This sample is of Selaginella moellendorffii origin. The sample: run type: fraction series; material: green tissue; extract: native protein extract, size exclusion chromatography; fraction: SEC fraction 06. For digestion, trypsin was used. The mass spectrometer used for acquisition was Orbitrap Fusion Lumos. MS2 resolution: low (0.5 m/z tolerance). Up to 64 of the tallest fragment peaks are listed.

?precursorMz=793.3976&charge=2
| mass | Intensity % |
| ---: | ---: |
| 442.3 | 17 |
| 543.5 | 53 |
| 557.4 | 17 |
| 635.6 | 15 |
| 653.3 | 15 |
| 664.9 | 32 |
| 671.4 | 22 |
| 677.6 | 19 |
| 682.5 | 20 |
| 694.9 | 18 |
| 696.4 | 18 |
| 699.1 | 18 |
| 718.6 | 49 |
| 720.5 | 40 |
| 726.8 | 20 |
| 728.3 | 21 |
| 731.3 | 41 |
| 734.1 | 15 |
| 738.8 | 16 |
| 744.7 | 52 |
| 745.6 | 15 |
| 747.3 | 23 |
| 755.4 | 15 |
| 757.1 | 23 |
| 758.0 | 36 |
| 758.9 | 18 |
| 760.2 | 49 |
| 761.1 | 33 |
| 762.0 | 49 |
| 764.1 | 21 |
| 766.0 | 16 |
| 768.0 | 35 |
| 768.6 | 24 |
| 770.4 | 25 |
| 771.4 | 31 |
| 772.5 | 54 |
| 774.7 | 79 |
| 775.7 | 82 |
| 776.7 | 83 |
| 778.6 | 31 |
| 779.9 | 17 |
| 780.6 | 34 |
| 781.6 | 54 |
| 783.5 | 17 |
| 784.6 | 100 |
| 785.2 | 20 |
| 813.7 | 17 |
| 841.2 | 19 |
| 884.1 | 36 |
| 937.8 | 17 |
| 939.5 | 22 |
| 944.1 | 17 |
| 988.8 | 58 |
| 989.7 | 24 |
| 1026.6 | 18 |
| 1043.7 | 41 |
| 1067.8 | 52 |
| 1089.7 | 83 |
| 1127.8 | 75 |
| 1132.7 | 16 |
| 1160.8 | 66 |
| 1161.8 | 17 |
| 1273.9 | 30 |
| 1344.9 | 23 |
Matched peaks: 784.6 (precursor-18(2+)); 1089.7 (y10); 1160.8 (y11); 988.8 (y9); 543.5 (y5); 1043.7 (b10); 1273.9 (y12); 989.7 (y9 iso1); 1344.9 (y13); 1161.8 (y11 iso1)
Rank 1: LQALATSDDQPEAAR
Confidence: secure
PTMs: none; Elemental formula: C65H108N20O26; Precursor error: +4.0 ppm; Bonds covered: 6 of 14; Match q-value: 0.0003; Residues whose order the peaks leave open: L1-Q2, S7-Q10, P11-R15